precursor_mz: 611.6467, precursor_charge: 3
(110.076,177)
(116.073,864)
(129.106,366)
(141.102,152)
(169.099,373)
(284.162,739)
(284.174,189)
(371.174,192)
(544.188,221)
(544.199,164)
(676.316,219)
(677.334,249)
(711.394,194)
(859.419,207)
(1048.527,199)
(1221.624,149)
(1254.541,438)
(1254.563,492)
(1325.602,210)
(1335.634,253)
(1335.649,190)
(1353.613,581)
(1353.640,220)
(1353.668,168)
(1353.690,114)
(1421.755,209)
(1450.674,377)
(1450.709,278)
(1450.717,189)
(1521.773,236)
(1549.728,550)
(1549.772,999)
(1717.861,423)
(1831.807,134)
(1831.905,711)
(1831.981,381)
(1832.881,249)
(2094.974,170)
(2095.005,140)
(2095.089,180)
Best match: GQLKFHPDTDDVPVPAP - highly likely
PTMs: none | Precursor error: +4.3 ppm
Assigned peaks: 169.099 y2-H2O, 284.162 y3, 544.188 int PDTDD, 677.334 b12^2, 711.394 b6, 859.419 b16^2, 1254.563 b11, 1335.634 b12-H2O, 1353.640 b12, 1450.709 b13, 1521.773 a14, 1549.772 b14, 1717.861 b16

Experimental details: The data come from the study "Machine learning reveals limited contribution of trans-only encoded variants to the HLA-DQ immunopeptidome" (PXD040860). Sample organism: Homo sapiens. The sample: run type: fraction series; strain: IHW09084; material: HLA-homozygous B lymphoblastoid cells; medium: RPMI with 15% fetal bovine serum and sodium pyruvate; extract: HLA-DQ-bound peptides (SPVL3 antibody affinity eluate); fraction: RP-HPLC fraction 21. Digestion enzyme: none used. Instrument for these spectra: TripleTOF 5600.